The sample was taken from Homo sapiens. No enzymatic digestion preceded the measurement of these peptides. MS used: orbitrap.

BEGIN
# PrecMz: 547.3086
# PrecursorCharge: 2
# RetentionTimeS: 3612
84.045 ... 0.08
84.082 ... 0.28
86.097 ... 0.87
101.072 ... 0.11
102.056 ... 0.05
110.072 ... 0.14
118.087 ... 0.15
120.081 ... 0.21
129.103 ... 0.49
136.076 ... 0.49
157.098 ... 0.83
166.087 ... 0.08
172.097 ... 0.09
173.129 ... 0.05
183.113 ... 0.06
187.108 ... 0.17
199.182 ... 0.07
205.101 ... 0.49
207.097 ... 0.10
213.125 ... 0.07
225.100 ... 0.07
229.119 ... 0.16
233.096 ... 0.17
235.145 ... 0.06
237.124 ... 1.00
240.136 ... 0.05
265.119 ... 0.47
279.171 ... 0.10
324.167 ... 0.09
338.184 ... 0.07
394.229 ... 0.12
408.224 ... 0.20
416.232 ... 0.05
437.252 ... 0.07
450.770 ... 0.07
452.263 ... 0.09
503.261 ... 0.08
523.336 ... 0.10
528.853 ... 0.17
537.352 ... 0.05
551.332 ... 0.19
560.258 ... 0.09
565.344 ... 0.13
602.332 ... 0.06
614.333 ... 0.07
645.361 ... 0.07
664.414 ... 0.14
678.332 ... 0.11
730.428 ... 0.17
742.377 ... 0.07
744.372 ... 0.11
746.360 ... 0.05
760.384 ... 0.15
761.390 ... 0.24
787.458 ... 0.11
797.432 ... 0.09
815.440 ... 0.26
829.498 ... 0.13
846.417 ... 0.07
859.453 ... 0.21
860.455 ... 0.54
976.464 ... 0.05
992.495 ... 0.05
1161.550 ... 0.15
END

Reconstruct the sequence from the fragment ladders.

The 2+ precursor ion, m/z 547.3086, has neutral mass 1092.603 Da.

Take water plus a proton (19.018) as the start and read the y series from the C-terminus:
y1 166.087: +147.069 = F
y2 279.171: +113.084 = L/I
y3 416.232: +137.061 = H
y4 503.261: +87.029 = S
y5 602.332: +99.071 = V
y6 730.428: +128.096 = K
y7 829.498: +99.070 = V
From: last y ion; to: whole peptide (MH+); difference: 264.11 = a gap that may be T + Y (this step gives no order)

b ladder from the N-terminus, baseline proton = 1.007:
b2 265.119: +264.112 = a gap that may be T + Y (this step gives no order)
b? 815.440: +550.321 = a gap, left open
MH+ less water exceeds the last b ion by 260.16, corresponding to a gap that may be F + L/I (this step gives no order)

So far the sequence reads <gap 264.112>VKVSHLF, with masses in place of the unread parts. Leu and Ile weigh the same, so both are written L.

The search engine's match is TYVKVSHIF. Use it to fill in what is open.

264.112 = TY (calculated 264.111)
The whole peptide comes to 1092.597 Da, against 1092.603 measured.

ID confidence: 99%
What each peak is: 84.082: K-NH3 immonium | 86.097: L/I immonium | 110.072: H immonium | 120.081: F immonium | 136.076: Y immonium | 166.087: y1 | 237.124: a2 | 265.119: b2 | 279.171: y2 | 324.167: int VSH | 338.184: int SHI | 408.224: b7²⁺ | 416.232: y3 | 437.252: int VSHI | 452.263: int KVSH | 503.261: y4 | 602.332: y5 | 730.428: y6 | 797.432: b7-H2O | 815.440: b7 | 829.498: y7